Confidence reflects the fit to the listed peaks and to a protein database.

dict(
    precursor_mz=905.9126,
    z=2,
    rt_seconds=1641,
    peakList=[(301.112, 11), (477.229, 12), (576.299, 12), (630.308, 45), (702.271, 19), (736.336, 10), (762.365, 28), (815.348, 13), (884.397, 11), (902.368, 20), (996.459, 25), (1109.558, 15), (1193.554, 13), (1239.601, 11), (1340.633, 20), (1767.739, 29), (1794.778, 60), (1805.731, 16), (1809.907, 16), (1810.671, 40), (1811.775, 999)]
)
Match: DGQQGSELSFGEVDNTK - probable
PTMs: none; Molecular formula: C74H115N21O32; Calculated mass: 1809.8017 Da; Precursor mass error: +4.9 ppm; Bonds covered: 7 of 16; Precursor neutral mass: 1809.811 Da; Residues the ladder does not order: D1-Q3, Q4-E7, G11-E12, D14-K17
Fragment annotation: b3 = 301.112, y4 = 477.229, y5 = 576.299, b7 = 702.271, y7 = 762.365, b8 = 815.348, b9 = 902.368, y9 = 996.459, y10 = 1109.558

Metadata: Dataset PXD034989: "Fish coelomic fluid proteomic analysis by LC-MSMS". Proteolytic enzyme: trypsin. Run on timsTOF Pro.